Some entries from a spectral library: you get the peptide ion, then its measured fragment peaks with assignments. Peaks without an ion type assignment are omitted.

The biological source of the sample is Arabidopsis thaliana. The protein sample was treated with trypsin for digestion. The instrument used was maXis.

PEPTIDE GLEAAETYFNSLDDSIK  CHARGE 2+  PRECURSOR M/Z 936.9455
<peaks>
[300.155, 22] b3
[371.192, 18] b4
[414.232, 26] a5
[442.231, 44] b5
[543.275, 18] a6
[571.268, 22] b6
[577.282, 23] y5
[672.317, 22] b7
[690.360, 19] y6
[777.387, 71] y7
[817.372, 23] b8-H2O
[835.380, 20] b8
[891.441, 45] y8
[927.939, 12] precursor-H2O++
[964.441, 12] b9-H2O
[982.451, 20] b9
[1038.509, 95] y9
[1201.570, 72] y10
[1302.620, 100] y11
[1431.657, 58] y12
[1502.695, 34] y13
</peaks>
Chance of being right: 99%